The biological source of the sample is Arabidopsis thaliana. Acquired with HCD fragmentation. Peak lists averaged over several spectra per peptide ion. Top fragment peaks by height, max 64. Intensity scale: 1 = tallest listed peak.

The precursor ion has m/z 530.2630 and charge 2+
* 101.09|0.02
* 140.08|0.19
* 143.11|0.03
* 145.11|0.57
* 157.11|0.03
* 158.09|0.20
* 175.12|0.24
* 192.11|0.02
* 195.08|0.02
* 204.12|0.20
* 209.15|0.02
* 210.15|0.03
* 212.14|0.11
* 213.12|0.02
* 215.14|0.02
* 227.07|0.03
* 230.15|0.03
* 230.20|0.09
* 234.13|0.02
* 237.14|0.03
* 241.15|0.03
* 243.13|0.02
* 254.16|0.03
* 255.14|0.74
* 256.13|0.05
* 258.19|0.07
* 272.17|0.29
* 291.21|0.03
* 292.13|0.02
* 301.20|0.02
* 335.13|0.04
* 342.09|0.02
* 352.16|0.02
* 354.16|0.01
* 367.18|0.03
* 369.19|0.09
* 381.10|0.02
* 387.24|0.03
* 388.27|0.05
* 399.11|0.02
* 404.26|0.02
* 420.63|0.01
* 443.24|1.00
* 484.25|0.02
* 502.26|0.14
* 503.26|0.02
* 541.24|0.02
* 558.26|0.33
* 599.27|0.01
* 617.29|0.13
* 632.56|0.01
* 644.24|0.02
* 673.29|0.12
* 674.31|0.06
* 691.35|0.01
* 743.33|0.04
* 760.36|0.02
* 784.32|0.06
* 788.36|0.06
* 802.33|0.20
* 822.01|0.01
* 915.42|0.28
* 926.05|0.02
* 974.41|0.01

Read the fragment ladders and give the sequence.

Precursor m/z 530.2630 at 2+ works out to 1058.511 Da neutral mass.

y-ion series, C-terminus onward, starting at 19.018 (water plus a proton):
y1 175.12: +156.10 = R
y2 272.17: +97.05 = P
y4 443.24: +171.07 = possibly G + N (order not shown)
y5 558.26: +115.02 = D
y6 673.29: +115.03 = D
y7 802.33: +129.04 = E
Beyond the last y ion, up to the whole peptide (MH+): 257.19 = L/I with the terminal +144.10

b-ion ladder, read starting at the N-terminus, from a single proton (1.007):
b1 258.19: +257.18 = L/I with the terminal +144.10
b2 387.24: +129.05 = E
b3 502.26: +115.02 = D
b4 617.29: +115.03 = D
b5 674.31: +57.02 = G
b6 788.36: +114.05 = N
Gap between the last b ion and the whole peptide (MH+, less water): 253.15 = possibly P + R (order not shown)

(+144.10)-IEDDGNPR matches; calculated mass 1058.511 Da. The steps do not tell L from I, so the letters chosen there are not shown by the ladders.

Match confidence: 0.99
Fragment assignments: 145.11 cleaved tag, 157.11 y1-H2O, 158.09 y1-NH3, 175.12 y1, 230.20 a1, 254.16 y2-H2O, 255.14 y2-NH3, 258.19 b1, 272.17 y2, 369.19 y3-NH3, 387.24 b2, 443.24 y4, 484.25 b3-H2O, 502.26 b3, 503.26 b3 M+1, 541.24 y5-NH3, 558.26 y5, 617.29 b4, 673.29 y6, 674.31 b5, 760.36 a6, 784.32 y7-H2O, 788.36 b6, 802.33 y7